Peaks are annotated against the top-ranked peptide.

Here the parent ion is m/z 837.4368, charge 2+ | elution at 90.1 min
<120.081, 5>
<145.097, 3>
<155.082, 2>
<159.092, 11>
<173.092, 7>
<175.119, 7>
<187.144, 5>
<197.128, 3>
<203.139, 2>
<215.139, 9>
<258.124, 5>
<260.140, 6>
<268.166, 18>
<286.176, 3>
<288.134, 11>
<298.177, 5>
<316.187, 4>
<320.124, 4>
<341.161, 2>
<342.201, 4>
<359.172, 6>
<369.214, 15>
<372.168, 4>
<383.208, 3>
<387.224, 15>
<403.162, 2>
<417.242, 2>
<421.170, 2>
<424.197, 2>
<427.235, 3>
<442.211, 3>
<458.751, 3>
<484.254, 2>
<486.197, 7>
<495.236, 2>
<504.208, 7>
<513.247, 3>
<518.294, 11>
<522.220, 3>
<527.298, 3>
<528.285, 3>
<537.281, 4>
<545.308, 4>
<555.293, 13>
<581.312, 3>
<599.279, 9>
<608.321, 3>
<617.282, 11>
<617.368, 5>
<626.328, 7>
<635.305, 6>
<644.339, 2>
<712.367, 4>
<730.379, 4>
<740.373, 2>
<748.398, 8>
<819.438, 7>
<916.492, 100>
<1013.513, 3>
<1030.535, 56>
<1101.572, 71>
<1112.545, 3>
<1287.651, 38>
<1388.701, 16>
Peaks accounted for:
175.12: y1 +R
417.24: y3 +LE
518.29: y4 +T
617.37: y5 +V
748.40: y6 +M
819.44: y7 +A
916.49: y8 +P
458.75: y8++
1030.54: y9 +N
1101.57: y10 +A
1287.65: y11 +W
1388.70: y12 +T
173.09: b2 +AT
286.18: b3 +L
387.22: b4 +T
644.34: b6 +WA
1013.51: y9-NH3
155.08: b2-H2O
268.17: b3-H2O
369.21: b4-H2O
555.29: b5-H2O
626.33: b6-H2O
740.37: b7-H2O
145.10: a2
187.14: internal TL-CO
197.13: internal TL-H2O
215.14: internal TL
258.12: internal WA
260.14: internal TW-CO
288.13: internal TW
298.18: internal TLT-H2O
316.19: internal TLT
341.16: internal TWA-H2O
359.17: internal TWA
372.17: internal WAN
159.09: imm(W)
Leading candidate: ATLTWANPAMVTLER
Assignment confidence: 0.99
PTMs: none
Elemental formula: C74H120N20O22S
Precursor error: -1.0 ppm
Explained intensity: 81%
Observed mass: 1672.859 Da

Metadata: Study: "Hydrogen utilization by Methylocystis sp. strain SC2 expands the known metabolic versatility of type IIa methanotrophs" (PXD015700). Sample: Methylocystis hydrogenophila. The study tests whether the type IIa methanotroph Methylocystis sp. strain SC2 can use hydrogen together with methane to raise biomass and protein yield. Cultures were grown at different CH4/O2 ratios with or without added H2, and their proteomes were compared by label-free proteomics. Digestion was done with trypsin. Data acquired on Q Exactive.